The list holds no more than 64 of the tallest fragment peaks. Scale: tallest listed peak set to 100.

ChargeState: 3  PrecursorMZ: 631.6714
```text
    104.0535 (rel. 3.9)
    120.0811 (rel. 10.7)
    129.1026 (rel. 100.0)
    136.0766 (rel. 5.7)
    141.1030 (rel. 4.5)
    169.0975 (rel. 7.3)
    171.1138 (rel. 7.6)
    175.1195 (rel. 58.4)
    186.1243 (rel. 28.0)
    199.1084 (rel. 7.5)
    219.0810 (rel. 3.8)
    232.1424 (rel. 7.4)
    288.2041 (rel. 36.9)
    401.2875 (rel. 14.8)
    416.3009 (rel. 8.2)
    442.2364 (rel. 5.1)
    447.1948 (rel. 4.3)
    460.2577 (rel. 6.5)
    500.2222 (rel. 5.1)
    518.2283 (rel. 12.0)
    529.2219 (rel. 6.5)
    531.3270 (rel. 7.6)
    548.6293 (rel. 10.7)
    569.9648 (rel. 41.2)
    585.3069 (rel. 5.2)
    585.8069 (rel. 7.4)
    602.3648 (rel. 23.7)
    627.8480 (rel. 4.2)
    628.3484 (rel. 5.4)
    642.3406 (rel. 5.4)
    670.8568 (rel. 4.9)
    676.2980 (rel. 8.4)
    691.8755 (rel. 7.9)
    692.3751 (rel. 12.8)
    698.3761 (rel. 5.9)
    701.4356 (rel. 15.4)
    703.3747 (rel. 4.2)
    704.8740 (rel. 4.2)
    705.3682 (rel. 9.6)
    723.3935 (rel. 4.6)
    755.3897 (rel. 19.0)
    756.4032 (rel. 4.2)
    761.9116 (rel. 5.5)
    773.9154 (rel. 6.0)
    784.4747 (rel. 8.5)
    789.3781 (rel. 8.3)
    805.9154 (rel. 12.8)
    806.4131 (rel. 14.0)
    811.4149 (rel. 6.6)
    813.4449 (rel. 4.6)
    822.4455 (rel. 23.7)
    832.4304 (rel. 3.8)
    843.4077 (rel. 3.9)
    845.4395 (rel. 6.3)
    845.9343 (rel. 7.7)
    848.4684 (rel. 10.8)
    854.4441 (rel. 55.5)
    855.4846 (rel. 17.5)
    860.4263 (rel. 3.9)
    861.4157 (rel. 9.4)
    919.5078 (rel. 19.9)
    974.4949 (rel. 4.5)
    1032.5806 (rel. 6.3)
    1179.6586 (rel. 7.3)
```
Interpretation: GKPTNSEFIAM[+15.9949]VADKLR
ID confidence: 99%
Could also be: -
Molecular formula: C82H137N23O26S
Theoretical neutral mass: 1891.9826 Da
Precursor error: +5.2 ppm
Explained intensity: 63%
Observed mass: 1891.992 Da
Peak assignments: [(104.0535, "immonium M"), (120.0811, "immonium F"), (169.0975, "b2-NH3"), (171.1138, "internal-VA"), (175.1195, "y1"), (186.1243, "b2"), (199.1084, "internal-PT"), (219.0810, "internal-AM[+15.9949]"), (288.2041, "y2"), (416.3009, "y3"), (460.2577, "y8 2+"), (531.3270, "y4"), (569.9648, "y15 3+"), (585.3069, "b6"), (602.3648, "y5"), (676.2980, "internal-PTNSEF"), (698.3761, "y12 2+"), (701.4356, "y6"), (723.3935, "y13-CH4SO 2+"), (755.3897, "y13 2+"), (773.9154, "y14-CH4SO 2+"), (784.4747, "y7-CH4SO"), (805.9154, "y14 2+"), (806.4131, "y14 2+ M+1"), (822.4455, "y15-CH4SO 2+"), (843.4077, "b8-H2O"), (845.4395, "y15-H2O 2+"), (845.9343, "y15-NH3 2+"), (848.4684, "y7"), (854.4441, "y15 2+"), (861.4157, "b8"), (919.5078, "y8"), (974.4949, "b9"), (1032.5806, "y9"), (1179.6586, "y10")]

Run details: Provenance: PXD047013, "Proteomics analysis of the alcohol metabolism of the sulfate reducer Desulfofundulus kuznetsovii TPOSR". Organism of origin: Desulfofundulus sp. TPOSR. Conditions of this sample: strain: TPOSR (DSM 110707); genome: GCF_011393055.1; material: cells; treatment: lactate (20 mM) as electron donor; time: mid-exponential phase. The peptides result from digestion with trypsin. Data were collected with HCD fragmentation on Orbitrap Exploris 480.